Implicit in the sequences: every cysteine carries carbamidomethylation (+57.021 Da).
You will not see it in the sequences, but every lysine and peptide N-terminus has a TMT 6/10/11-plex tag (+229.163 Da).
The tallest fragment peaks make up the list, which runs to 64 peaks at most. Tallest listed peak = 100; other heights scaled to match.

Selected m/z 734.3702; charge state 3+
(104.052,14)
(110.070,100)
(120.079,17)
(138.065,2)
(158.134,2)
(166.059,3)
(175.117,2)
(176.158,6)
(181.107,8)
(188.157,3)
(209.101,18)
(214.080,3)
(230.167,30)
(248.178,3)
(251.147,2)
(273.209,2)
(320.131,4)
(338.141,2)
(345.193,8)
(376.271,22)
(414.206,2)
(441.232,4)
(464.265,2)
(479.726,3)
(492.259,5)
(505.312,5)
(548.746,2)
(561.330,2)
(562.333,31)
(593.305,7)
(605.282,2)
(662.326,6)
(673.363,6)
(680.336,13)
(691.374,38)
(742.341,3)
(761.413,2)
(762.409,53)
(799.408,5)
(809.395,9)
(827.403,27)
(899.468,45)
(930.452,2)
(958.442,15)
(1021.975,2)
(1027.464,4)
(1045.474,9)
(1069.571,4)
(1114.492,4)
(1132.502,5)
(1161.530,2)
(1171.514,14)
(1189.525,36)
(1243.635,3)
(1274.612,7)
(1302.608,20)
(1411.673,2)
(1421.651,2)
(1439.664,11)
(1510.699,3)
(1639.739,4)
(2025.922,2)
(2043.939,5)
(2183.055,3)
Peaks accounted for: imm. M at 104.052; imm. H at 110.070; imm. F at 120.079; internal HA-CO at 181.107; internal HA at 209.101; whole tag at 230.167; internal IH at 251.147; internal HAE-H2O at 320.131; internal HAE at 338.141; b1 at 345.193; y1 at 376.271; y6-H2O 2+ at 441.232; a2 at 464.265; b2 at 492.259; y2 at 505.312; y3 at 562.333; b3 at 593.305; b4-H2O at 662.326; y4-H2O at 673.363; b4 at 680.336; y4 at 691.374; y5 at 762.409; a5 at 799.408; b5-H2O at 809.395; b5 at 827.403; y6 at 899.468; a6 at 930.452; b6 at 958.442; b7-H2O at 1027.464; b7 at 1045.474; y8 at 1069.571; b8-H2O at 1114.492; b8 at 1132.502; a9 at 1161.530; b9-H2O at 1171.514; b9 at 1189.525; y10 at 1243.635; a10 at 1274.612; b10 at 1302.608; a11 at 1411.673; b11-H2O at 1421.651; b11 at 1439.664; b12 at 1510.699; b13 at 1639.739
Best candidate: DFTSFMSSGIHAEGEK - 99%
Modified residues: only the fixed ones; Theoretical neutral mass: 2200.0876 Da; Error: +0.5 ppm; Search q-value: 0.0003; Protein: Profilin (NEMVEDRAFT_v1g246711, A7SQ65); Protein positions: 64-79; Residues whose order the peaks leave open: none

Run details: Sample from Nematostella vectensis. Sample details: material: decellularized mesoglea (extracellular matrix). Digestion protease: trypsin. Analysis was carried out on Q Exactive.